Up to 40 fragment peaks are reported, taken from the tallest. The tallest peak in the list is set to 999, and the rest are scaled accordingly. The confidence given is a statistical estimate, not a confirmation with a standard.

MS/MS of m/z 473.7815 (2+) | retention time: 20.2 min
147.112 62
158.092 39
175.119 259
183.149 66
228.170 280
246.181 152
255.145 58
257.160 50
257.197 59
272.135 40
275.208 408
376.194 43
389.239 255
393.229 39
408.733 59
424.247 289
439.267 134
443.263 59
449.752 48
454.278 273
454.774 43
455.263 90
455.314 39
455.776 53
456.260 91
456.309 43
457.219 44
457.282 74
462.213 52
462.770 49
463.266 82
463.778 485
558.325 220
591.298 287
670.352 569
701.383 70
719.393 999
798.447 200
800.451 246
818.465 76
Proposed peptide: VKKSDIEK
Estimated probability: 99%
Other possibilities: none
Mods: none; Formula: C41H75N11O14; Theoretical neutral mass: 945.5495 Da; Explained intensity: 43%; Cleavages seen: 5 of 7; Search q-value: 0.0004; Precursor neutral mass: 945.548 Da; Order not fixed by the main ion series: S4-D5, I6-E7
Peaks accounted for:
147.112 62 y1
158.092 39 ?
175.119 259 ?
183.149 66 ?
228.170 280 b2
246.181 152 ?
255.145 58 ?
257.160 50 ?
257.197 59 internal-KK
272.135 40 ?
275.208 408 ?
376.194 43 ?
389.239 255 y3
393.229 39 ?
408.733 59 ?
424.247 289 y7++
439.267 134 ?
443.263 59 ?
449.752 48 ?
454.278 273 ?
454.774 43 ?
455.263 90 ?
455.314 39 ?
455.776 53 ?
456.260 91 ?
456.309 43 ?
457.219 44 ?
457.282 74 ?
462.213 52 ?
462.770 49 ?
463.266 82 ?
463.778 485 ?
558.325 220 b5
591.298 287 y5
670.352 569 ?
701.383 70 y6-H2O
719.393 999 y6
798.447 200 ?
800.451 246 b7
818.465 76 ?

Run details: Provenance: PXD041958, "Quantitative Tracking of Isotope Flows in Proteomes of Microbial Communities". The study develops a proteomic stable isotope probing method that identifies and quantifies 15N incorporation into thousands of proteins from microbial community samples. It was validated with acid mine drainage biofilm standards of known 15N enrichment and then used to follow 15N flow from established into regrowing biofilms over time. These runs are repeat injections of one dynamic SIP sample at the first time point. Conditions of this sample: organism: acid mine drainage microbial community; material: biofilm; time: time point 0; setting: laboratory bioreactor, 40 °C, aerobic. Proteins were digested with trypsin. Run on LTQ Orbitrap Velos, fragmented with CID.